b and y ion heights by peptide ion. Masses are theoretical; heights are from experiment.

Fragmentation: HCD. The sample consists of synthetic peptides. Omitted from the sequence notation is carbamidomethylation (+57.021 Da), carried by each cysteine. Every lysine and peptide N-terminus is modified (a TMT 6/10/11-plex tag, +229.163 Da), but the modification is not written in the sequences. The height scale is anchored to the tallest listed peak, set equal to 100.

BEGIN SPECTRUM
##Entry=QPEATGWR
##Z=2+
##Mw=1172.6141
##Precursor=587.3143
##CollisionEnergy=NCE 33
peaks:
175.119,33 <y1>
358.229,100 <b1>
361.198,2 <y2>
408.704,2 <y7²⁺>
418.220,2 <y3>
519.267,2 <y4>
584.324,18 <b3>
590.305,21 <y5>
655.361,10 <b4>
719.347,2 <y6>
756.409,8 <b5>
813.430,17 <b6>
816.400,68 <y7>
999.510,6 <b7>
END SPECTRUM

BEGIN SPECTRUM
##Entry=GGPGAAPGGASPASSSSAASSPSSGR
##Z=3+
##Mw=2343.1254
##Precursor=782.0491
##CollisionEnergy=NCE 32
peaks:
175.119,2 <y1>
232.140,1 <y2>
319.172,2 <y3>
344.213,2 <b2>
498.287,2 <b4>
503.257,20 <y5>
569.324,23 <b5>
590.289,17 <y6>
640.362,100 <b6>
668.310,16 <y15²⁺>
677.321,24 <y7>
711.826,3 <y16²⁺>
748.358,29 <y8>
794.436,5 <b8>
819.396,18 <y9>
851.457,8 <b9>
852.893,10 <y20²⁺>
888.411,3 <y21²⁺>
906.428,19 <y10>
922.494,23 <b10>
993.460,18 <y11>
1009.526,57 <b11>
1080.492,14 <y12>
1167.524,16 <y13>
1177.616,5 <b13>
1238.561,8 <y14>
1264.648,2 <b14>
1335.614,30 <y15>
1422.646,4 <y16>
END SPECTRUM

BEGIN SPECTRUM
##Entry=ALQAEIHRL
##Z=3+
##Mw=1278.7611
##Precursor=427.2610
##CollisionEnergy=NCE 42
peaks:
213.135,12 <y3²⁺>
288.203,15 <y2>
301.207,100 <b1>
414.291,79 <b2>
425.262,54 <y3>
538.346,20 <y4>
542.350,43 <b3>
613.387,11 <b4>
667.389,8 <y5>
738.426,5 <y6>
742.430,4 <b5>
END SPECTRUM

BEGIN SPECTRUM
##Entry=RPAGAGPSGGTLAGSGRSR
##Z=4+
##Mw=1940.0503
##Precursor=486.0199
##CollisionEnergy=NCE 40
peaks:
175.119,23 <y1>
188.107,2 <y5³⁺>
193.639,5 <b1²⁺>
238.140,3 <y4²⁺>
262.151,12 <y2>
277.684,2 <b3²⁺>
281.656,4 <y5²⁺>
306.195,6 <b4²⁺>
310.167,9 <y6²⁺>
341.714,5 <b5²⁺>
345.686,16 <y7²⁺>
370.224,40 <b6²⁺>
386.271,8 <b1>
401.546,7 <y13³⁺>
402.228,12 <y8²⁺>
418.252,3 <y3>
418.751,11 <b7²⁺>
452.752,9 <y9²⁺>
462.267,29 <b8²⁺>
475.274,10 <y4>
481.262,11 <y10²⁺>
490.777,39 <b9²⁺>
509.773,40 <y11²⁺>
519.288,100 <b10²⁺>
553.289,69 <y12²⁺>
562.306,7 <y5>
569.812,83 <b11²⁺>
589.654,5 <b18³⁺>
601.815,22 <y13²⁺>
611.383,3 <b4>
619.327,27 <y6>
626.354,11 <b12²⁺>
630.326,29 <y14²⁺>
661.873,3 <b13²⁺>
665.845,5 <y15²⁺>
682.420,5 <b5>
690.364,28 <y7>
694.355,6 <y16²⁺>
729.874,5 <y17²⁺>
739.441,15 <b6>
778.400,12 <y18²⁺>
803.448,4 <y8>
904.496,1 <y9>
1018.539,2 <y11>
1037.569,7 <b10>
1105.571,2 <y12>
1138.617,5 <b11>
END SPECTRUM

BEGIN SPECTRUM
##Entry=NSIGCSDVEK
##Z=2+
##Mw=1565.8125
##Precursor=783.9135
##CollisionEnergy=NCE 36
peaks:
344.213,62 <b1>
376.276,77 <y1>
431.245,87 <b2>
505.318,40 <y2>
544.329,52 <b3>
601.351,24 <b4>
604.387,100 <y3>
719.414,17 <y4>
761.381,25 <b5>
806.446,25 <y5>
848.413,8 <b6>
963.440,100 <b7>
966.476,18 <y6>
1023.498,89 <y7>
1062.509,26 <b8>
1136.582,26 <y8>
1191.551,39 <b9>
1223.614,33 <y9>
END SPECTRUM

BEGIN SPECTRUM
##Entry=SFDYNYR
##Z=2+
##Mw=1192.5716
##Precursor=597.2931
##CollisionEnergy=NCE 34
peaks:
175.119,41 <y1>
317.202,14 <b1>
338.182,8 <y2>
452.225,3 <y3>
464.271,8 <b2>
579.298,100 <b3>
615.289,77 <y4>
730.315,4 <y5>
742.361,20 <b4>
856.404,31 <b5>
877.384,7 <y6>
1019.467,11 <b6>
END SPECTRUM

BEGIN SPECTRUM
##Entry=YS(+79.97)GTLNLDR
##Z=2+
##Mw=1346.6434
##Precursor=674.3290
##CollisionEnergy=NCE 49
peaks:
175.119,100 <y1>
290.146,7 <y2>
393.234,18 <b1>
403.230,5 <y3>
517.273,4 <y4>
630.357,3 <y5>
731.405,1 <y6>
788.426,3 <y7>
END SPECTRUM

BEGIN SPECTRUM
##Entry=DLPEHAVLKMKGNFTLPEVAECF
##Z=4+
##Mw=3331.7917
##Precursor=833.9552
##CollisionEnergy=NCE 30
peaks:
166.086,12 <y1>
326.117,52 <y2>
345.197,5 <b1>
411.221,4 <b5²⁺>
446.740,4 <b6²⁺>
455.159,4 <y3>
458.281,5 <b2>
487.966,2 <b9³⁺>
496.274,2 <b7²⁺>
625.265,1 <y5>
650.732,2 <b11³⁺>
684.377,3 <b4>
707.753,6 <b13³⁺>
731.445,4 <b9²⁺>
756.776,7 <b14³⁺>
790.459,27 <b15³⁺>
796.965,2 <b10²⁺>
828.154,100 <b16³⁺>
851.360,3 <y7>
860.504,3 <b17³⁺>
903.519,99 <b18³⁺>
936.541,61 <b19³⁺>
960.220,70 <b20³⁺>
1003.235,77 <b21³⁺>
1056.578,4 <b22³⁺>
1134.661,2 <b14²⁺>
1185.185,3 <b15²⁺>
1241.727,11 <b16²⁺>
1325.219,1 <y19²⁺>
END SPECTRUM

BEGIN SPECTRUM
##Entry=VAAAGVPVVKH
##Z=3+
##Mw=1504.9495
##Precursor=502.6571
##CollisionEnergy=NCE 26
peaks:
156.077,17 <y1>
257.171,4 <y2²⁺>
306.705,11 <y3²⁺>
329.239,1 <b1>
404.766,100 <y5²⁺>
471.313,2 <b3>
513.335,9 <y2>
542.350,1 <b4>
599.371,17 <b5>
612.403,5 <y3>
675.947,11 <b10²⁺>
698.440,21 <b6>
711.471,2 <y4>
808.524,8 <y5>
894.561,1 <b8>
END SPECTRUM

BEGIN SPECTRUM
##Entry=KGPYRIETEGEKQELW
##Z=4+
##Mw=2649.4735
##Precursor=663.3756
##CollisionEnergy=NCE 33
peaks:
205.097,33 <y1>
294.218,4 <b1²⁺>
318.181,15 <y2>
434.936,6 <b7³⁺>
468.619,2 <b8³⁺>
511.633,9 <b9³⁺>
530.640,4 <b10³⁺>
530.837,2 <b5²⁺>
573.654,8 <b11³⁺>
692.740,19 <b12³⁺>
735.426,24 <b13³⁺>
766.945,4 <b9²⁺>
778.440,100 <b14³⁺>
795.456,2 <b10²⁺>
816.135,42 <b15³⁺>
859.978,5 <b11²⁺>
932.540,1 <y5>
1004.023,1 <y14²⁺>
1032.534,1 <y15²⁺>
1118.604,2 <y7>
END SPECTRUM